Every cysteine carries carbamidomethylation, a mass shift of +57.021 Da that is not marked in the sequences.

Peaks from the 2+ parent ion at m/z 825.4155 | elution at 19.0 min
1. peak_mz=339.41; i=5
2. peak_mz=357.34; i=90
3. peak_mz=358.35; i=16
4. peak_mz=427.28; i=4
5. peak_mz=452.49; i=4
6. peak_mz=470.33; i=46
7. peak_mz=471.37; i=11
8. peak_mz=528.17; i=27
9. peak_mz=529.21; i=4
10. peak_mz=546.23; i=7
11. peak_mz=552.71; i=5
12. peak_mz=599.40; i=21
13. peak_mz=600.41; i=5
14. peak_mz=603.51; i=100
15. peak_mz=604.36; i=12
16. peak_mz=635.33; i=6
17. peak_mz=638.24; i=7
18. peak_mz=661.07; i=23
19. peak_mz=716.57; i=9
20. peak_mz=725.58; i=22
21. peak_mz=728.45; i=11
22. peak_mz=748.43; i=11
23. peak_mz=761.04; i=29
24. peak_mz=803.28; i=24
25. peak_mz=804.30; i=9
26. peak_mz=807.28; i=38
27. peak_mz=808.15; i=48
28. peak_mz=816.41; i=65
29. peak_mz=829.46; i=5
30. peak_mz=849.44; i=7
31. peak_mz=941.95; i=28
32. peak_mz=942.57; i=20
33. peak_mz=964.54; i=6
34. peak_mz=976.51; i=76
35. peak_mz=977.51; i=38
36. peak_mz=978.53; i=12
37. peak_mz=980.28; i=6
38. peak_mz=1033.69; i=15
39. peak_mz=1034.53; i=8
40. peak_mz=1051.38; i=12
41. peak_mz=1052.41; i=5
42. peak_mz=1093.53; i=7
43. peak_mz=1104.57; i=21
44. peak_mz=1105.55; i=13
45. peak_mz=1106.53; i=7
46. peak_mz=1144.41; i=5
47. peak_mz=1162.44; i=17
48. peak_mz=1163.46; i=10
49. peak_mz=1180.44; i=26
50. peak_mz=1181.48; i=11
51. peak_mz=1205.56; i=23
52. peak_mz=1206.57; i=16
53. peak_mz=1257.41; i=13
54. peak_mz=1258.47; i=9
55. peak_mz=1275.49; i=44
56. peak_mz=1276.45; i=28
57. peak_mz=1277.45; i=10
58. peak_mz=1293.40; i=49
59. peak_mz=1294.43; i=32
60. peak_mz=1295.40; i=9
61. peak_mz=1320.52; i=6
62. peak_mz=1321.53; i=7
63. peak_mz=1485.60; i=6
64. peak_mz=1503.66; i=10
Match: EAQ(deam)DTKFTEEIPLK
Match confidence: very strong
Modified residues: deamidation on Q3
Error: -1.9 ppm
Share of listed intensity explained: 75%
Cleavages seen: 12 of 13
Order taken from the database: P12-L13
Annotation: 357.34 [y3+], 358.35 [y3+ M+1], 427.28 [b4-H2O+], 470.33 [y4+], 471.37 [y4+ M+1], 528.17 [b5-H2O+], 546.23 [b5+], 552.71 [y9++], 599.40 [y5+], 600.41 [y5+ M+1], 603.51 [y10++], 661.07 [y11++], 716.57 [y12-H2O++], 725.58 [y12++], 728.45 [y6+], 761.04 [y13++], 803.28 [b7-H2O+], 816.41 [p-H2O++], 829.46 [y7+], 976.51 [y8+], 977.51 [y8+ M+1], 1051.38 [b9+], 1052.41 [b9+ M+1], 1104.57 [y9+], 1105.55 [y9+ M+1], 1162.44 [b10-H2O+], 1180.44 [b10+], 1181.48 [b10+ M+1], 1205.56 [y10+], 1206.57 [y10+ M+1], 1275.49 [b11-H2O+], 1276.45 [b11-H2O+ M+1], 1293.40 [b11+], 1294.43 [b11+ M+1], 1320.52 [y11+], 1485.60 [b13-H2O+], 1503.66 [b13+]

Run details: organism=Xenopus laevis. The sample: material: oocytes; extract: glutathione pull-down, in-gel tryptic digest. Digestion protease: trypsin. Acquisition was done on LTQ Orbitrap Velos. MS2 resolution: low (0.5 m/z tolerance).